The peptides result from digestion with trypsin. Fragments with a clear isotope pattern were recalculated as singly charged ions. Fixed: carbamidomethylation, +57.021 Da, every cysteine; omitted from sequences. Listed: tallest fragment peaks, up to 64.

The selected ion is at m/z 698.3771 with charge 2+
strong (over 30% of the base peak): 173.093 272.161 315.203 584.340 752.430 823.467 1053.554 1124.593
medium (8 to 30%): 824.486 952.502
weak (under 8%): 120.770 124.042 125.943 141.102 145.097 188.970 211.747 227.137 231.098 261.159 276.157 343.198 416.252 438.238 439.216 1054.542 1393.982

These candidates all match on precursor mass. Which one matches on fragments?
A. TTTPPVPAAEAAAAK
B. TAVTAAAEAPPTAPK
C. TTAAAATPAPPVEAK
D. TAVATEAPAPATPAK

Result: D, TAVATEAPAPATPAK. Per candidate, the matched b and y ions number 0 for A, 6 for B, 0 for C and 11 for D.

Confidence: very high, 99%
Annotation: y(3) at 315.203; y(4) at 416.252; y(6) at 584.340; y(8) at 752.430; y(9) at 823.467; y(10) at 952.502; y(11) at 1053.554; y(12) at 1124.593; b(2) at 173.093; b(3) at 272.161; b(4) at 343.198; a(2) at 145.097; int. TE at 231.098; int. PAPAT at 438.238